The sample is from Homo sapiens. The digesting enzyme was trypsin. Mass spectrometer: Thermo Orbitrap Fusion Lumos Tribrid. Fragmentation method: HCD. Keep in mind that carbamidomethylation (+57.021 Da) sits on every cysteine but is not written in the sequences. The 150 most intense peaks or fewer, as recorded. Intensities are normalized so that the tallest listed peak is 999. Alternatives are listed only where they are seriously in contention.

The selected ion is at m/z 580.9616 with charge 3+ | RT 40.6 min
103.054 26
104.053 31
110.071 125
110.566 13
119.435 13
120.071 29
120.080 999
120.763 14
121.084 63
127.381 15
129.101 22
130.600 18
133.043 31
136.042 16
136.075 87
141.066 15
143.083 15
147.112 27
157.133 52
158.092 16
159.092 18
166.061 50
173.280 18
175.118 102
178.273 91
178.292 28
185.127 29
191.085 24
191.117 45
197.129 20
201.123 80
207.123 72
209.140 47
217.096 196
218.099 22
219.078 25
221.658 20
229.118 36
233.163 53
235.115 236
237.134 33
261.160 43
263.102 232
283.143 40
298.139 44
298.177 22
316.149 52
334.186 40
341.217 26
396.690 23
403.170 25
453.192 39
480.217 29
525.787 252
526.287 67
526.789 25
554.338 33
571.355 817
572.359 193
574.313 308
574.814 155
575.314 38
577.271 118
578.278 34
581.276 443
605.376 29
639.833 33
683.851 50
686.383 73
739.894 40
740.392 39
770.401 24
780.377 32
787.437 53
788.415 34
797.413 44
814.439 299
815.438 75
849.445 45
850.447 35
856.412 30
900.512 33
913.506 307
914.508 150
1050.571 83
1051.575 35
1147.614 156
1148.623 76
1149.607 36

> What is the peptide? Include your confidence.
#1 FDLSMPHVQDPSLVR (confidence 0.99)

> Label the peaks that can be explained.
175.118 y(1); 571.355 y(5); 686.383 y(6); 814.439 y(7); 913.506 y(8); 1050.571 y(9); 525.787 y(9)++; 1147.614 y(10); 574.313 y(10)++; 639.833 y(11)++; 739.894 y(13)++; 263.102 b(2); 158.092 y(1)-NH3; 191.085 int. SM-CO; 201.123 int. LS; 209.140 int. HV-CO; 219.078 int. SM; 229.118 int. DL; 237.134 int. HV; 298.139 int. DLS-H2O; 298.177 int. PSL; 316.149 int. DLS; 334.186 int. PHV; 453.192 int. SMPH; 480.217 int. HVQD; 577.271 int. PHVQD; 104.053 Imm-M; 110.071 Imm-H; 120.080 Imm-F; 121.084 Imm-F isotope; 526.287 y(9)++ isotope; 526.789 y(9)++ 2nd isotope; 572.359 y(5) isotope; 574.814 y(10)++ isotope; 575.314 y(10)++ 2nd isotope; 578.278 int. PHVQD isotope; 740.392 y(13)++ isotope; 815.438 y(7) isotope; 914.508 y(8) isotope; 1051.575 y(9) isotope; 1148.623 y(10) isotope

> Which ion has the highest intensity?
m/z 120.080 is labelled Imm-F, which refers to the immonium ion of phenylalanine.